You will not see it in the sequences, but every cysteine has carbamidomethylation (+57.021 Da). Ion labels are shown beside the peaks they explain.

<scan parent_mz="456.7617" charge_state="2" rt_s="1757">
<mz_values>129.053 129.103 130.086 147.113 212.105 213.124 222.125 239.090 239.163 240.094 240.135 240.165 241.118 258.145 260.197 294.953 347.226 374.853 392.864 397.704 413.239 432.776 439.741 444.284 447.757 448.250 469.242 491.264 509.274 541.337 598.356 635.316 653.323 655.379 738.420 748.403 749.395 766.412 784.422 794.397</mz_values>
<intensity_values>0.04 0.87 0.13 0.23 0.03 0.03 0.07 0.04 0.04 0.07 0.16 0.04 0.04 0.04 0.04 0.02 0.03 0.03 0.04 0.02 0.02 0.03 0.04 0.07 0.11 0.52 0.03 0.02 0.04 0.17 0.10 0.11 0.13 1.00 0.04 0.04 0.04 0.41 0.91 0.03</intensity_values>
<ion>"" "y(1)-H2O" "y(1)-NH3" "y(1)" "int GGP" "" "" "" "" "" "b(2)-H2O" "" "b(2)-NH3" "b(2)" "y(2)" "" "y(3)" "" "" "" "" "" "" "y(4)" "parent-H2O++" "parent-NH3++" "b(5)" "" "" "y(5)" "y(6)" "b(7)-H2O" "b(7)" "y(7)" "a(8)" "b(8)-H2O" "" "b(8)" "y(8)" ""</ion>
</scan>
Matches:
1) KEGGPPSLK (confident, 99%)
Mods: none
Matched intensity: 89%
Bonds covered: 8 of 8
Residues whose order the peaks leave open: none

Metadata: Taxonomy: Homo sapiens. Ion dissociation was performed by HCD.